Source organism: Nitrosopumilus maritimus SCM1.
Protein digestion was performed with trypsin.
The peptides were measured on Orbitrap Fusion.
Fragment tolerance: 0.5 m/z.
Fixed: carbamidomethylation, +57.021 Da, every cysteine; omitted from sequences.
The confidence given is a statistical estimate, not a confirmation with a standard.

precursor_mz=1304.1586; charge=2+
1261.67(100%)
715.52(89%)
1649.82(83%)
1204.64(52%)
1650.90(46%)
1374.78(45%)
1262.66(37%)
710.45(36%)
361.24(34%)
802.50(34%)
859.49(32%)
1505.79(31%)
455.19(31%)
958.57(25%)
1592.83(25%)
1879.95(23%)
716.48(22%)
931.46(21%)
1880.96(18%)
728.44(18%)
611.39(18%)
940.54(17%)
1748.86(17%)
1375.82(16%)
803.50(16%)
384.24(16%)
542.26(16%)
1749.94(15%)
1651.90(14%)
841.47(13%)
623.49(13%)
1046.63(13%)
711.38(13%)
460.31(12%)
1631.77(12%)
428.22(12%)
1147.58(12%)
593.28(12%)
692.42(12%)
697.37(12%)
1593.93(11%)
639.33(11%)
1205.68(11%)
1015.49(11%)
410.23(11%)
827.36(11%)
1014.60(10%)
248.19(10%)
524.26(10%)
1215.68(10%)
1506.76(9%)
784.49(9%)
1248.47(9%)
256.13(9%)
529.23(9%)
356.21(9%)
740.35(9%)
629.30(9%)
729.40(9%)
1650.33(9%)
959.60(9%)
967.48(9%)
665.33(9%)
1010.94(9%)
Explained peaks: 248.19 -> y2+ +TK, 361.24 -> y3+ +L, 460.31 -> y4+ +V, 715.52 -> y7+ +PGT, 802.50 -> y8+ +S, 931.46 -> y9+ +E, 1046.63 -> y10+ +D, 1147.58 -> y11+ +T, 1204.64 -> y12+ +G, 1261.67 -> y13+ +G, 1374.78 -> y14+ +L, 1505.79 -> y15+ +M, 1592.83 -> y16+ +S, 1649.82 -> y17+ +G, 1748.86 -> y18+ +V, 1879.95 -> y19+ +M, 256.13 -> b3+ +ALA, 384.24 -> b5+ +AG, 455.19 -> b6+ +A, 542.26 -> b7+ +S, 629.30 -> b8+ +S, 728.44 -> b9+ +V, 859.49 -> b10+ +M, 958.57 -> b11+ +V, 1015.49 -> b12+ +G, 697.37 -> y7-H2O+, 784.49 -> y8-H2O+, 1631.77 -> y17-H2O+, 524.26 -> b7-H2O+, 611.39 -> b8-H2O+, 710.45 -> b9-H2O+, 841.47 -> b10-H2O+, 940.54 -> b11-H2O+, 1215.68 -> b14-H2O+, 356.21 -> a5+, 711.38 -> b9-H2O+ isotope, 716.48 -> y7+ isotope, 729.40 -> b9+ isotope, 803.50 -> y8+ isotope, 959.60 -> b11+ isotope, 1205.68 -> y12+ isotope, 1262.66 -> y13+ isotope, 1375.82 -> y14+ isotope, 1506.76 -> y15+ isotope, 1593.93 -> y16+ isotope, 1749.94 -> y18+ isotope, 1880.96 -> y19+ isotope
Candidate: ALAAGASSVMVGSMLGGTDESPGTVLTK
How sure: 99%
Modifications: none; Chemical formula: C109H187N29O40S2; Calculated mass: 2606.2932 Da; Share of listed intensity explained: 84%; Bond coverage: 21 of 27; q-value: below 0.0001; Organism: Nitrosopumilus maritimus; Precursor neutral mass: 2606.303 Da; Residues whose order the peaks leave open: A1-A3, A4-G5, P22-T24, T27-K28